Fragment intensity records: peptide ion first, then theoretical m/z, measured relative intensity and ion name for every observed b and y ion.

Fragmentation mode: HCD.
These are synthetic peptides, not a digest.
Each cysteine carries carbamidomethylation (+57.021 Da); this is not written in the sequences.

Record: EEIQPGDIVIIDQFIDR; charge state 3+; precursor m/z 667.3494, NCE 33
1. 175.119/3127 (y(1))
2. 259.092/2149 (b(2))
3. 290.146/1318 (y(2))
4. 372.177/809 (b(3))
5. 403.230/1665 (y(3))
6. 453.738/154 (y(7)++)
7. 500.235/1586 (b(4))
8. 550.298/2871 (y(4))
9. 654.309/100 (b(6))
10. 678.357/5014 (y(5))
11. 750.906/176 (y(13)++)
12. 769.336/1791 (b(7))
13. 793.384/9999 (y(6))
14. 882.420/3427 (b(8))
15. 906.468/9506 (y(7))
16. 981.489/2324 (b(9))
17. 1019.552/7309 (y(8))
18. 1094.573/411 (b(10))
19. 1118.620/2154 (y(9))
20. 1231.704/214 (y(10))
21. 1346.731/180 (y(11))
22. 1403.753/254 (y(12))
23. 1500.806/117 (y(13))

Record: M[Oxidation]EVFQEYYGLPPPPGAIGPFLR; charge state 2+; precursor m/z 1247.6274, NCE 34
1. 175.119/731 (y(1))
2. 277.085/475 (b(2))
3. 376.154/1103 (b(3))
4. 523.222/154 (b(4))
5. 532.324/185 (y(4))
6. 589.346/286 (y(5))
7. 780.323/294 (b(6))
8. 922.491/139 (y(17)++)
9. 927.541/283 (y(9))
10. 943.387/194 (b(7))
11. 1024.594/493 (y(10))
12. 1121.647/985 (y(11))
13. 1163.471/171 (b(9))
14. 1218.699/9999 (y(12))
15. 1331.783/222 (y(13))
16. 1388.805/1240 (y(14))
17. 1551.868/839 (y(15))
18. 1714.932/309 (y(16))

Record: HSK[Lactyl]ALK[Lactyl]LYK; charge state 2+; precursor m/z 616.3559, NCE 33
1. 147.113/9999 (y(1))
2. 225.098/5952 (b(2))
3. 310.176/9540 (y(2))
4. 405.229/2142 (b(6)++)
5. 423.260/2409 (y(3))
6. 425.214/1903 (b(3))
7. 496.251/2632 (b(4))
8. 609.336/5053 (b(5))
9. 623.376/1993 (y(4))
10. 736.460/2602 (y(5))
11. 807.497/4016 (y(6))
12. 809.452/8842 (b(6))
13. 922.536/7128 (b(7))
14. 1007.614/5019 (y(7))
15. 1085.599/1568 (b(8))
16. 1094.646/9228 (y(8))

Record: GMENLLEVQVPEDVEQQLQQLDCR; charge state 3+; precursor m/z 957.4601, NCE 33
1. 175.119/1597 (y(1))
2. 189.069/634 (b(2))
3. 335.150/9999 (y(2))
4. 432.155/760 (b(4))
5. 450.177/3918 (y(3))
6. 545.239/2257 (b(5))
7. 563.261/3061 (y(4))
8. 658.323/637 (b(6))
9. 691.319/5224 (y(5))
10. 787.365/1141 (b(7))
11. 819.378/6098 (y(6))
12. 879.410/1955 (y(14)++)
13. 886.434/852 (b(8))
14. 928.944/538 (y(15)++)
15. 932.462/5356 (y(7))
16. 1014.492/959 (b(9))
17. 1042.507/352 (y(17)++)
18. 1060.520/3491 (y(8))
19. 1113.561/1202 (b(10))
20. 1188.579/3740 (y(9))
21. 1317.622/3320 (y(10))
22. 1416.690/596 (y(11))
23. 1531.717/945 (y(12))
24. 1660.760/399 (y(13))
25. 1757.812/2524 (y(14))

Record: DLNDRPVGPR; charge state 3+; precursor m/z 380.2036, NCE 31
1. 165.100/44 (y(3)++)
2. 175.119/897 (y(1))
3. 229.118/584 (b(2))
4. 263.161/249 (y(5)++)
5. 272.172/152 (y(2))
6. 307.648/82 (b(5)++)
7. 329.193/1037 (y(3))
8. 341.211/1517 (y(6)++)
9. 356.175/26 (b(6)++)
10. 398.725/1316 (y(7)++)
11. 428.262/299 (y(4))
12. 434.220/9 (b(8)++)
13. 455.746/9999 (y(8)++)
14. 512.288/382 (y(9)++)
15. 525.314/637 (y(5))
16. 614.289/143 (b(5))
17. 681.415/9 (y(6))
18. 711.342/8 (b(6))
19. 796.442/12 (y(7))

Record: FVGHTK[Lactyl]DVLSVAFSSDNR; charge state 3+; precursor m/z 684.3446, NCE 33
1. 175.119/4304 (y(1))
2. 247.144/372 (b(2))
3. 289.162/6225 (y(2))
4. 363.164/230 (y(6)++)
5. 404.189/598 (y(3))
6. 429.211/1520 (b(7)++)
7. 441.224/340 (b(4))
8. 478.745/945 (b(8)++)
9. 491.221/2373 (y(4))
10. 535.287/1022 (b(9)++)
11. 542.272/489 (b(5))
12. 578.253/5883 (y(5))
13. 578.803/1317 (b(10)++)
14. 725.321/9848 (y(6))
15. 742.388/626 (b(6))
16. 796.358/9999 (y(7))
17. 824.422/198 (b(15)++)
18. 857.415/3845 (b(7))
19. 956.484/4775 (b(8))
20. 982.459/3662 (y(9))
21. 1069.568/2873 (b(9))
22. 1095.543/594 (y(10))
23. 1156.600/1588 (b(10))
24. 1255.668/255 (b(11))
25. 1326.705/362 (b(12))

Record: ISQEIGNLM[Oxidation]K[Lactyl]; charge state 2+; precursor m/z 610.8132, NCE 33
1. 201.123/3415 (b(2))
2. 325.663/130 (y(5)++)
3. 329.182/497 (b(3))
4. 382.205/142 (y(6)++)
5. 458.225/4631 (b(4))
6. 479.253/257 (y(3))
7. 571.309/1701 (b(5))
8. 650.318/9999 (y(5))
9. 742.373/5585 (b(7))
10. 763.402/8051 (y(6))
11. 855.457/4624 (b(8))

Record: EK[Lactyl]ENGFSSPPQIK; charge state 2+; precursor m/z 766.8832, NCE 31
1. 147.113/3928 (y(1))
2. 260.197/1622 (y(2))
3. 330.166/3452 (b(2))
4. 388.255/242 (y(3))
5. 459.209/920 (b(3))
6. 485.308/1164 (y(4))
7. 537.783/988 (y(10)++)
8. 582.361/9999 (y(5))
9. 669.393/3811 (y(6))
10. 756.425/4299 (y(7))
11. 777.341/176 (b(6))
12. 903.493/817 (y(8))
13. 960.515/2929 (y(9))
14. 1074.558/3083 (y(10))
15. 1203.600/1600 (y(11))
16. 1273.570/315 (b(11))
17. 1386.654/81 (b(12))

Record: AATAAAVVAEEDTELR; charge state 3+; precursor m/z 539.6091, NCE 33
1. 143.081/2002 (b(2))
2. 175.119/4414 (y(1))
3. 244.129/1288 (b(3))
4. 288.203/699 (y(2))
5. 315.166/1572 (b(4))
6. 446.206/752 (y(7)++)
7. 633.320/6489 (y(5))
8. 762.363/9999 (y(6))
9. 891.405/513 (y(7))

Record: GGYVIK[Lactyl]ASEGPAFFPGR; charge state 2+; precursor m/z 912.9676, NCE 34
1. 115.050/40 (b(2))
2. 175.119/1544 (y(1))
3. 232.140/516 (y(2))
4. 278.114/6996 (b(3))
5. 329.193/7397 (y(3))
6. 377.182/4775 (b(4))
7. 476.262/3852 (y(4))
8. 490.266/1110 (b(5))
9. 568.280/78 (y(11)++)
10. 623.330/986 (y(5))
11. 690.382/643 (b(6))
12. 694.367/177 (y(6))
13. 761.419/370 (b(7))
14. 791.420/2846 (y(7))
15. 848.441/7289 (y(8))
16. 848.451/7289 (b(8))
17. 977.484/2217 (y(9))
18. 977.494/2217 (b(9))
19. 1034.515/109 (b(10))
20. 1064.516/7392 (y(10))
21. 1135.553/9999 (y(11))
22. 1335.669/7162 (y(12))
23. 1349.674/85 (b(13))
24. 1448.753/3235 (y(13))
25. 1547.822/255 (y(14))

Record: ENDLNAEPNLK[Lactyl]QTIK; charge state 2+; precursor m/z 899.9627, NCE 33
1. 147.113/762 (y(1))
2. 244.093/519 (b(2))
3. 359.120/2391 (b(3))
4. 361.245/545 (y(3))
5. 472.204/388 (b(4))
6. 489.303/1147 (y(4))
7. 507.303/423 (y(8)++)
8. 657.284/387 (b(6))
9. 689.419/1315 (y(5))
10. 802.503/572 (y(6))
11. 883.379/281 (b(8))
12. 916.546/309 (y(7))
13. 1013.599/9999 (y(8))
14. 1142.642/2149 (y(9))
15. 1213.679/2052 (y(10))
16. 1327.722/2419 (y(11))
17. 1440.806/507 (y(12))
18. 1555.833/217 (y(13))